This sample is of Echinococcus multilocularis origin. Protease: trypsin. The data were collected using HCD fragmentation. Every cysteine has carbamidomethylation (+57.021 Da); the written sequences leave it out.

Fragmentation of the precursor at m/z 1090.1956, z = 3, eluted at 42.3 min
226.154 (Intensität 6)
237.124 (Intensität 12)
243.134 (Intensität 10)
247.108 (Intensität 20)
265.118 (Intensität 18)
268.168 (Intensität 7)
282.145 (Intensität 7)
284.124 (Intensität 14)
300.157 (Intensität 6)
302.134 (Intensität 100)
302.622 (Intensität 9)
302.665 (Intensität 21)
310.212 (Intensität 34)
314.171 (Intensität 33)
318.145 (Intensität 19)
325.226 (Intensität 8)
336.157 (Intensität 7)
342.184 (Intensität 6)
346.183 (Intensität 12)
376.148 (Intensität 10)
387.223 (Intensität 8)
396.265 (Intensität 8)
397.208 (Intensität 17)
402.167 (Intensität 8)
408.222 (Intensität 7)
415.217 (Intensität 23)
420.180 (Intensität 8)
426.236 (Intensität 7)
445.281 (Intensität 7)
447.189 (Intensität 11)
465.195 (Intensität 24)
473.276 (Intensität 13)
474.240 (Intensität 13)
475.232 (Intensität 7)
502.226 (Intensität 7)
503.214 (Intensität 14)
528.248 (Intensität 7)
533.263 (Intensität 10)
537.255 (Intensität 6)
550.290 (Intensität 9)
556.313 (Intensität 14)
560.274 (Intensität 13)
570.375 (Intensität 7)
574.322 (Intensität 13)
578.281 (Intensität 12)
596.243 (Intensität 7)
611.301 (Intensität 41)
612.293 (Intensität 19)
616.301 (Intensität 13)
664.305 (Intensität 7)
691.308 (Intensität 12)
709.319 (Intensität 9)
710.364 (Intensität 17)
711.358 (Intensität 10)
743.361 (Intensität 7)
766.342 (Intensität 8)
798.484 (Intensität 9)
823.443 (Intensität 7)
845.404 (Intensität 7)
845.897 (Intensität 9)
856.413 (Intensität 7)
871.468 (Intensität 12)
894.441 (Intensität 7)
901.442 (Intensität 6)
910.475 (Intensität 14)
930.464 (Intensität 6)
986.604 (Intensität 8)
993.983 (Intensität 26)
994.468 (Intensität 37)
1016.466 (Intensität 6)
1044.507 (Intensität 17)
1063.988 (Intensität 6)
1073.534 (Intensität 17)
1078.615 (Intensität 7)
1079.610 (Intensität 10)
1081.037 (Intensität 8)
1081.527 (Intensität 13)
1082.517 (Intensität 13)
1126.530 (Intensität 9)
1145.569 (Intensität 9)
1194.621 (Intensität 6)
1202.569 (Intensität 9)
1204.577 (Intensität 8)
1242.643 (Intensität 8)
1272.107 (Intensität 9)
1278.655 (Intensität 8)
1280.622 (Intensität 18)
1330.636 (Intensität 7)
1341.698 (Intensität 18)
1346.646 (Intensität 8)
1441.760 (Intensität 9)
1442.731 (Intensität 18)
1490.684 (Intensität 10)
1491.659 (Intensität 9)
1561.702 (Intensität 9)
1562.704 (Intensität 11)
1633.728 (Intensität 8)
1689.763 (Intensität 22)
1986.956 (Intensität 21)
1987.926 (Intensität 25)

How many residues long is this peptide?
29 residues long.

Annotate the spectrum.
346.183 -> y3 +NGR | 474.240 -> y4 +Q | 611.301 -> y5 +H | 710.364 -> y6 +V | 823.443 -> y7 +L | 910.475 -> y8 +S | 1073.534 -> y9 +Y | 1202.569 -> y10 +E | 1330.636 -> y11 +Q | 1490.684 -> y12 +C | 1561.702 -> y13 +A | 1689.763 -> y15 +GA | 845.404 -> y15++ | 1986.956 -> y18 +PTV | 993.983 -> y18++ | 1044.507 -> y19++ +T | 1280.622 -> y23++ | 265.118 -> b2 +YT | 336.157 -> b3 +A | 465.195 -> b4 +E | 578.281 -> b5 +L | 709.319 -> b6 +M | 1272.107 -> y23-NH3++ | 247.108 -> b2-H2O | 318.145 -> b3-H2O | 447.189 -> b4-H2O | 560.274 -> b5-H2O | 691.308 -> b6-H2O | 901.442 -> b8-H2O | 237.124 -> a2 | 284.124 -> internal TAE-H2O | 302.134 -> internal TAE | 310.212 -> internal PLV | 314.171 -> internal AEL | 342.184 -> internal LMP | 415.217 -> internal TAEL | 426.236 -> internal PTVGA | 473.276 -> internal PLVY | 574.322 -> internal PLVYT | 1562.704 -> y13 isotope

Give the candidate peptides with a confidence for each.
YTAELMPLVYTPTVGAACQEYSLVHQNGR 99%